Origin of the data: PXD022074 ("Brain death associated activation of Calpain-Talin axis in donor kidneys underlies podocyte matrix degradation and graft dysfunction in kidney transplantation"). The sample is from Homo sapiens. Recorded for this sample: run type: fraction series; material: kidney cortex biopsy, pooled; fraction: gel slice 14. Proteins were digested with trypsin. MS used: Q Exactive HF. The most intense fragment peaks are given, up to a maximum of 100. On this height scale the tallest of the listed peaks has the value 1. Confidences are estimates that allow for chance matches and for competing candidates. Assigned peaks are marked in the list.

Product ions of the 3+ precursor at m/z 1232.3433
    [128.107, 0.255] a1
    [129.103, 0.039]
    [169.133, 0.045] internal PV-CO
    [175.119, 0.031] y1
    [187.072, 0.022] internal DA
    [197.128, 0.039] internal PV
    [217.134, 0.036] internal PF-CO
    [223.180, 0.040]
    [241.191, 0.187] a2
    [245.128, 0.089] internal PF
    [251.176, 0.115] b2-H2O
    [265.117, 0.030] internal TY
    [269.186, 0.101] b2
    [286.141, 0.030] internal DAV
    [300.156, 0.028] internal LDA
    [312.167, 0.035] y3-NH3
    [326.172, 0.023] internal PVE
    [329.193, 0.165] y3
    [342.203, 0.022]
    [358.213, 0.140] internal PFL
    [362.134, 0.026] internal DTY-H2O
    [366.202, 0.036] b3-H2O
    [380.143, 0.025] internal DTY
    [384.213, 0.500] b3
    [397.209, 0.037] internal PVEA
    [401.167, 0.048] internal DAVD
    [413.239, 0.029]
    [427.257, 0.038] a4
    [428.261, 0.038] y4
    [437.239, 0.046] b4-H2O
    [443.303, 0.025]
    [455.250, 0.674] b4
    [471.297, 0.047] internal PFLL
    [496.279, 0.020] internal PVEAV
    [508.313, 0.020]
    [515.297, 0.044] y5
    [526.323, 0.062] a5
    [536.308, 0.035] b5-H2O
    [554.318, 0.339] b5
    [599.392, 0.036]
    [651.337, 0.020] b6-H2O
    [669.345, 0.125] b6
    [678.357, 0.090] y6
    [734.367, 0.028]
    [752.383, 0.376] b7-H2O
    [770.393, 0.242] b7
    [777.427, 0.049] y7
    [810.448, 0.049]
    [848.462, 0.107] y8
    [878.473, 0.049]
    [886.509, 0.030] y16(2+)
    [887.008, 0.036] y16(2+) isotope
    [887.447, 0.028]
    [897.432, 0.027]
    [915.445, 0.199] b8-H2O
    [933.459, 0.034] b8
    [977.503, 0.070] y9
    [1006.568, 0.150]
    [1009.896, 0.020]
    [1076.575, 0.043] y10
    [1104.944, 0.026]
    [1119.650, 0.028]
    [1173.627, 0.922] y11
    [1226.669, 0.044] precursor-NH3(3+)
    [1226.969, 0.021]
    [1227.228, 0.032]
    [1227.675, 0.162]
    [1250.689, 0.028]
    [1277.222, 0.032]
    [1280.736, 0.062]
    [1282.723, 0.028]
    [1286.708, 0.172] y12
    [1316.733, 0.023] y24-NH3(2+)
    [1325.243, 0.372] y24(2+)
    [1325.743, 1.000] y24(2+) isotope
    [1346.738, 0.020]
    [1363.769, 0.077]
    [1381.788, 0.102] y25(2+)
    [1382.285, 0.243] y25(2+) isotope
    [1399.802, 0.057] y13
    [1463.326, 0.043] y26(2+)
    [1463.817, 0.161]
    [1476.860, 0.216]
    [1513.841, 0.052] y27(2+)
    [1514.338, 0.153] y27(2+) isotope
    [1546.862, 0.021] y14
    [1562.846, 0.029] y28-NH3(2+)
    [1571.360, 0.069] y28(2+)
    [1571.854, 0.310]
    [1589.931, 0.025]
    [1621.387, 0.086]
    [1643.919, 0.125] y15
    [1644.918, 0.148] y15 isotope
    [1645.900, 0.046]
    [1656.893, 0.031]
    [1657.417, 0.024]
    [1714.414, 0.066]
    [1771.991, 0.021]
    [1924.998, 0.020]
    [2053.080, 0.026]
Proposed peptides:
1. (ac)-LLDAVDTYIPVPARDLEKPFLLPVEAVYSVPGR [probable, 90%]
Chemical formula: C173H272N40O49 | Precursor error: +1.6 ppm | Bonds covered: 23 of 32 | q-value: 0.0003 | Measured neutral mass: 3694.008 Da